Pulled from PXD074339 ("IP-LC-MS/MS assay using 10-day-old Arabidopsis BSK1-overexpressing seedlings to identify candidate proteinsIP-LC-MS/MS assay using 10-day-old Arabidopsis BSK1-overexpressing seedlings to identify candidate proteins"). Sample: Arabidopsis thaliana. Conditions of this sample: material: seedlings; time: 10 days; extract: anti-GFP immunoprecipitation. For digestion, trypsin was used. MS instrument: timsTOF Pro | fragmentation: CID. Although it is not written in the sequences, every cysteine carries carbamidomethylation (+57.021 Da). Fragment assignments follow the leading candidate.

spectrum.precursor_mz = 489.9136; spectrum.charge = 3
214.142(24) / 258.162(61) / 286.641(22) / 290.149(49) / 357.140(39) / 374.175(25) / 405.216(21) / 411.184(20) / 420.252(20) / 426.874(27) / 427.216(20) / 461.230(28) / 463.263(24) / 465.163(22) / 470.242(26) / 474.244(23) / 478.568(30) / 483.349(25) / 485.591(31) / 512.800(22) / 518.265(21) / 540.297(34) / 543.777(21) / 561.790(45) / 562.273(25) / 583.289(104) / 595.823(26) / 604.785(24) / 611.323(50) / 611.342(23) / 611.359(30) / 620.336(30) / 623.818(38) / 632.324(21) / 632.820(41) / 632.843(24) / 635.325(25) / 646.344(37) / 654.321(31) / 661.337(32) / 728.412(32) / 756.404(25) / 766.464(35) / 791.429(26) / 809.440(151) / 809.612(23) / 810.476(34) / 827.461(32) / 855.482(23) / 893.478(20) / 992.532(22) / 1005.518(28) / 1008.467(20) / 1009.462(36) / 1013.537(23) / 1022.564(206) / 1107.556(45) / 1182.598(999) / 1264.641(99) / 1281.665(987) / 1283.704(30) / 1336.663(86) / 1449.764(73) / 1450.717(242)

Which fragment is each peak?
290.149: y2 +DR, 427.216: y3 +H, 540.297: y4 +L, 611.342: y5 +A, 809.440: y7 +PT, 405.216: y7(2+), 1022.564: y9 +GR, 1182.598: y10 +C, 1281.665: y11 +V, 791.429: y7-H2O, 583.289: y10-NH3(2+), 1264.641: y11-NH3, 632.324: y11-H2O(2+), 632.820: y11-NH3(2+), 258.162: a2, 635.325: PTALHD internal

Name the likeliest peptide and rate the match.
WVCGRPTALHDR (secure, 99%)

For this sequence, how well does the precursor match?
Calculated m/z 489.9140 implies an error of -0.8 ppm.

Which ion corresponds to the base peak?
m/z 1182.598 represents y10, namely the last 10 residues (CGRPTALHDR), charge 1+.

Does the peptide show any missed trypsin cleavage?
None.